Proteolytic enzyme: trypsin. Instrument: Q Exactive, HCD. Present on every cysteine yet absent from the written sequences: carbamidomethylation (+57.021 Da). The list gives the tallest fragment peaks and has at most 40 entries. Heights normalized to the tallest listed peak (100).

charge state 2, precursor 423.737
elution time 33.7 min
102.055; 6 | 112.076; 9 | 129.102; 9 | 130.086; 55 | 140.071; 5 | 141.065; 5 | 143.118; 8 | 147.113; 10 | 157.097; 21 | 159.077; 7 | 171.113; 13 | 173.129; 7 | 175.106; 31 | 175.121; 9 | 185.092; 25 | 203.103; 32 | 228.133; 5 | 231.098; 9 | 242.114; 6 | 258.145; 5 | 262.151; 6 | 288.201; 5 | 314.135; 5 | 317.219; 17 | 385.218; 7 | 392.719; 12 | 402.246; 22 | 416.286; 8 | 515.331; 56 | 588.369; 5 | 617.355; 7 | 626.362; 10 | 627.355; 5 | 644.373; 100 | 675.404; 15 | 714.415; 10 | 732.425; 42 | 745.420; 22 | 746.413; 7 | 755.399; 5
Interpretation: TTELNLR (very strong)
Chemical formula: C35H63N11O13
Theoretical neutral mass: 845.4607 Da
Intensity explained: 54%
Bond coverage: 6 of 6
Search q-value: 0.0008
Order taken from the database: none
Peak assignments: 644.373 [y5], 515.331 [y4], 203.103 [b2], 175.106 [a2], 185.092 [b2-H2O], 745.420 [y6], 402.246 [y3], 626.362 [y5-H2O], 231.098 [int(TE)], 175.121 [y1], 385.218 [y3-NH3], 102.055 [imm. E], 228.133 [int(LN)], 288.201 [y2], 314.135 [b3-H2O]
Likely also present: LGSATVGLK, 2+, precursor 423.26. Ions: 147.113 [y1], 171.113 [b2], 258.145 [b3], 317.219 [y3], 416.286 [y4], 588.369 [y6], 675.404 [y7], 732.425 [y8]